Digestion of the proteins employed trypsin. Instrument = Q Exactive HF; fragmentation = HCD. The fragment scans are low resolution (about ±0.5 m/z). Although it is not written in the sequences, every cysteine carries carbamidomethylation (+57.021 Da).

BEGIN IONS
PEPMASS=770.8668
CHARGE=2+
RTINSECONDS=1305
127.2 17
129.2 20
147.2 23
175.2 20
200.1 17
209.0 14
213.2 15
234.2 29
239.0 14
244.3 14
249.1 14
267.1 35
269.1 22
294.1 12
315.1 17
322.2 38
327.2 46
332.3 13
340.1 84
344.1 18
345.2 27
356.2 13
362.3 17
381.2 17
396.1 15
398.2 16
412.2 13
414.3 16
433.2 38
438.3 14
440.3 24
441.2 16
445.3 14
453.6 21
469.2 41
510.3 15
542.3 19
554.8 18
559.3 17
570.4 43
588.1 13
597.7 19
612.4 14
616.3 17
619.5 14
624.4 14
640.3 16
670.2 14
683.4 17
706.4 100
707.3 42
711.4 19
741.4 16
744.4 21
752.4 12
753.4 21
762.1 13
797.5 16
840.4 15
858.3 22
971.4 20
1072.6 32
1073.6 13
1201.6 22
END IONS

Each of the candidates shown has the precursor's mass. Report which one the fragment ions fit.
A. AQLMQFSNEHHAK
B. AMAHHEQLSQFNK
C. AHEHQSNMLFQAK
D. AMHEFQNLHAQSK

D
Count of matched b and y ions: 2 for A, 4 for B, 4 for C and 17 for D.

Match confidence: 99%
Interpreted peaks:
| m/z | ion |
|---|---|
| 340.1 | b3 |
| 570.4 | y5 |
| 469.2 | b4 |
| 433.2 | y4 |
| 322.2 | b3-H2O |
| 1072.6 | y9 |
| 234.2 | y2 |
| 345.2 | y3-NH3 |
| 147.2 | y1 |
| 1201.6 | y10 |
| 858.3 | b7 |
| 744.4 | b6 |
| 971.4 | b8 |
| 175.2 | a2 |
| 344.1 | y3-H2O |
| 362.3 | y3 |
| 616.3 | b5 |
| 683.4 | y6 |
| 797.5 | y7 |
| 840.4 | b7-H2O |
| 1073.6 | y9 iso1 |
| 762.1 | precursor-H2O²⁺ |